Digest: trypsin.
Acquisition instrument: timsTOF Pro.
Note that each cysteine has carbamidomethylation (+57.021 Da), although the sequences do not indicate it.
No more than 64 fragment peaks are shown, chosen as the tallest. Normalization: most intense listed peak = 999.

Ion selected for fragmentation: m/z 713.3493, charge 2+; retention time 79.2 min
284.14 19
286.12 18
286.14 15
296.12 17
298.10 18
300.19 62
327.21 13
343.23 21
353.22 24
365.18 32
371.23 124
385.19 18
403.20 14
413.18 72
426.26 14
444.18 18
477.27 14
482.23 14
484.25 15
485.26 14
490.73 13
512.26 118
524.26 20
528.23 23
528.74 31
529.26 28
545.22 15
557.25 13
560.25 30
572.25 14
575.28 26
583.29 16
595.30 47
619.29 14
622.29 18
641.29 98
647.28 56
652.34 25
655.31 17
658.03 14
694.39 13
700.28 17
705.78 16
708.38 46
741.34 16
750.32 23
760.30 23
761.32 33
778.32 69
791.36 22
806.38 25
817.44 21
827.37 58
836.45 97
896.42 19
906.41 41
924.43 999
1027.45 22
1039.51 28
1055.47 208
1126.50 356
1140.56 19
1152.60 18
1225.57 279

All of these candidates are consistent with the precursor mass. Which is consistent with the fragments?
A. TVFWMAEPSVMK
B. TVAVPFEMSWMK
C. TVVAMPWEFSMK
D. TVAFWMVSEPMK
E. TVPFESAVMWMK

It's C: TVVAMPWEFSMK. b and y ions matched to peaks: 1 for A, 4 for B, 11 for C, 1 for D and 1 for E.

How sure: almost certain, 99%
Explained peaks: 365.18 y3, 512.26 y4, 641.29 y5, 827.37 y6, 924.43 y7, 1055.47 y8, 528.23 y8++, 1126.50 y9, 1225.57 y10, 300.19 b3, 371.23 b4, 906.41 y7-H2O, 353.22 b4-H2O, 484.25 b5-H2O, 343.23 a4, 284.14 int PW, 413.18 int PWE, 647.28 int PWEFS, 778.32 int PWEFSM